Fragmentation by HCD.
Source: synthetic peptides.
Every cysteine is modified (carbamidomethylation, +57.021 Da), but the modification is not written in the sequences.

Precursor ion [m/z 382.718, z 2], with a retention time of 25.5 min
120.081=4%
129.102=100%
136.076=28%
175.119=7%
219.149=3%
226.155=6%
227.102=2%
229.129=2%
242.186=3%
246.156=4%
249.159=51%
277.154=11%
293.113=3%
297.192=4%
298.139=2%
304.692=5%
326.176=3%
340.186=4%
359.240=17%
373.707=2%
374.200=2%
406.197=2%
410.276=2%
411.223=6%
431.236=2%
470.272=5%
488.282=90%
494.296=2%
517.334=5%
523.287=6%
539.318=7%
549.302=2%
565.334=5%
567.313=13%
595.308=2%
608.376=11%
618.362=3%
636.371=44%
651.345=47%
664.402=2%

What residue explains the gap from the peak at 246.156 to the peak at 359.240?
Gap of 113.084 observed, consistent with residue mass 113.084 for leucine or isoleucine (L/I).

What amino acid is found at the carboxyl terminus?
Arginine, i.e. R.

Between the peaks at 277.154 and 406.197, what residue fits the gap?
Spacing 129.043 -> glutamate (E), residue mass 129.043.

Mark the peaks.
mz,ion
175.119,y(1)
246.156,y(2)
359.240,y(3)
488.282,y(4)
651.345,y(5)
326.176,y(5)²⁺
277.154,b(2)
406.197,b(3)
229.129,y(2)-NH3
470.272,y(4)-H2O
249.159,a(2)
293.113,int YE
136.076,imm Y

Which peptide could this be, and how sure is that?
LYEIAR
Est. probability: 0.98

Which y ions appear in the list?
y1, y2, y3, y4 and y5.

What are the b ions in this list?
b2 and b3.

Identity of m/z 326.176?
That's y(5)²⁺ at m/z 326.176, in other words the last 5 residues (YEIAR), charge 2+.